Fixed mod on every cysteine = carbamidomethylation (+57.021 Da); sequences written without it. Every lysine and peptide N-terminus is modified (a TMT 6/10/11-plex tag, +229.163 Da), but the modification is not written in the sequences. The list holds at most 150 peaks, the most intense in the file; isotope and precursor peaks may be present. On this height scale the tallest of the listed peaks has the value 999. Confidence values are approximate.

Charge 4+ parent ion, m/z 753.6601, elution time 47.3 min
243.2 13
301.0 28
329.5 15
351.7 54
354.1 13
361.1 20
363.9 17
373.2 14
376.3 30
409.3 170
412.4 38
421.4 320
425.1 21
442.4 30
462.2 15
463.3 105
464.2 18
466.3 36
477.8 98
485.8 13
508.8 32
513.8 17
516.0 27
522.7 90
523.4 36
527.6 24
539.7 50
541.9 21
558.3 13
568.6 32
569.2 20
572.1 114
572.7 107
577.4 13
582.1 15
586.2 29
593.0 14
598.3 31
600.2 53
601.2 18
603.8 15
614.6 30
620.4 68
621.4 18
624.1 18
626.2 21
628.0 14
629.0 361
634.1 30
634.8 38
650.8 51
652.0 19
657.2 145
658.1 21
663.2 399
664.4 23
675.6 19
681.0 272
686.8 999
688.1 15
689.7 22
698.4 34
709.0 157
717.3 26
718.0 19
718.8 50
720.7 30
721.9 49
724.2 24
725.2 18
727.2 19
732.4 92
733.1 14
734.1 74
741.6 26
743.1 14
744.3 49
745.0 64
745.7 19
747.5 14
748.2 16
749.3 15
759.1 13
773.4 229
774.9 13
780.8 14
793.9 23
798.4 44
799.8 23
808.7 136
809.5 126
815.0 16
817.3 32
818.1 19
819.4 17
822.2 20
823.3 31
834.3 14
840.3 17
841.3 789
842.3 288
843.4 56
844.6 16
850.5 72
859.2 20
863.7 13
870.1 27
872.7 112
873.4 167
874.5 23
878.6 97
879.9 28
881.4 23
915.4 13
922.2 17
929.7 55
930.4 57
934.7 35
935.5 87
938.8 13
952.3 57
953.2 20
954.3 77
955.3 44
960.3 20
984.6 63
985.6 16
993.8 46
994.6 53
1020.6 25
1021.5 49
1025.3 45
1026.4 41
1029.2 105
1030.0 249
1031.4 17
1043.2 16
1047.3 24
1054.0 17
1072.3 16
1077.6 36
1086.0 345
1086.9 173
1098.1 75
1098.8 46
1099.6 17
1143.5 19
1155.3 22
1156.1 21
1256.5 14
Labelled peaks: 376.3 = y1 +K, 463.3 = y2 +S, 600.2 = y3 +H, 657.2 = y4 +G, 744.3 = y5 +S, 841.3 = y6 +P, 421.4 = y6++, 954.3 = y7 +L, 477.8 = y7++, 1025.3 = y8 +A, 698.4 = y11++ +QNQ, 798.4 = y13++ +EA, 878.6 = y14++ +C, 1098.1 = y19++, 732.4 = y19+++, 817.3 = b3 +KDD, 409.3 = b3++, 522.7 = b6++ +GGI, 572.1 = b7++ +V, 629.0 = b8++ +I, 709.0 = b9++ +C, 773.4 = b10++ +E, 808.7 = b11++ +A, 872.7 = b12++ +Q, 1030.0 = b15++ +NQA, 1086.0 = b16++ +L, 823.3 = y6-H2O, 464.2 = y2 isotope, 601.2 = y3 isotope, 658.1 = y4 isotope, 818.1 = b3 isotope, 842.3 = y6 isotope, 955.3 = y7 isotope
Possible identities: {"KDDGGIVICEAQNQALPSGHSK": "99%"}
Mods: only the fixed ones
Mass error: -0.1 ppm
Explained intensity: 46%
Bonds covered: 16 of 21
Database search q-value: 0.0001
Protein's organism: Mus musculus
Observed mass: 3010.611 Da
Order not fixed by the main ion series: K1-D3, G4-I6, N13-Q14

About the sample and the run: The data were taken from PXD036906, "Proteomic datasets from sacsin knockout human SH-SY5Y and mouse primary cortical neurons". Sample species: Mus musculus. Digestion enzyme: trypsin. Fragmentation was carried out by CID. Fragment tolerance: 0.5 m/z.